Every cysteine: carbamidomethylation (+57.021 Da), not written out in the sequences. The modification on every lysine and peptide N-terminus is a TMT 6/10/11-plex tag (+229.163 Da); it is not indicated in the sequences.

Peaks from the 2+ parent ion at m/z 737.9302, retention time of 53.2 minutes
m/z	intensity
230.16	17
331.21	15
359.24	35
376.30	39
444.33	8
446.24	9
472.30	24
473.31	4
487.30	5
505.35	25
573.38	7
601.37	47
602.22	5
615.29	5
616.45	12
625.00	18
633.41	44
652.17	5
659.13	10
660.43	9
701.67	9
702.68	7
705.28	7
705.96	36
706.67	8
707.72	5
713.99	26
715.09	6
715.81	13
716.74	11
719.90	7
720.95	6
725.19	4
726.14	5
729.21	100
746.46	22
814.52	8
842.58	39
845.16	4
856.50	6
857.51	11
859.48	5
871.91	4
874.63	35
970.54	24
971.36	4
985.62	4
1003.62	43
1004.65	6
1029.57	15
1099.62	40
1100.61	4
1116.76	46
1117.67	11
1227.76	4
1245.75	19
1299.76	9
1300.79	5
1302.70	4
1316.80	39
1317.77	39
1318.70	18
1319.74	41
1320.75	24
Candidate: EIEQLQEK
P(correct): 99%
Formula: C59[13C]8H113N13[15N]2O21
Theoretical neutral mass: 1473.8445 Da
Precursor mass error: +0.9 ppm
Explained intensity: 60%
Backbone bonds with an ion: 7 of 7
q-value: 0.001
Organism: Homo sapiens
Fragment annotation: 331.21 (a(1)), 359.24 (b(1)), 376.30 (y(1)), 444.33 (a(2)), 472.30 (b(2)), 473.31 (b(2) isotope), 487.30 (y(2)-H2O), 505.35 (y(2)), 573.38 (a(3)), 601.37 (b(3)), 602.22 (b(3) isotope), 616.45 (y(3)-NH3), 633.41 (y(3)), 729.21 (parent-H2O++), 746.46 (y(4)), 814.52 (a(5)), 842.58 (b(5)), 856.50 (y(5)-H2O), 857.51 (y(5)-NH3), 874.63 (y(5)), 970.54 (b(6)), 971.36 (b(6) isotope), 985.62 (y(6)-H2O), 1003.62 (y(6)), 1004.65 (y(6) isotope), 1099.62 (b(7)), 1100.61 (b(7) isotope), 1116.76 (y(7)), 1117.67 (y(7) isotope)

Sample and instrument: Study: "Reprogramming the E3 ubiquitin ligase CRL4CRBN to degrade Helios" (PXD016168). Taxonomy: Homo sapiens. Sample details: run type: fraction series; strain: Jurkat; material: cells; health: T-cell acute lymphoblastic leukemia cell line; time: 4 hours; tmt channels: vehicle (DMSO) x3, ALV1 1 µM, ALV2 1 µM; fraction: 10. Digestion was done with trypsin. Peptides were fragmented with CID and the spectra were recorded on Orbitrap Fusion Lumos. MS2 resolution: low (0.5 m/z tolerance).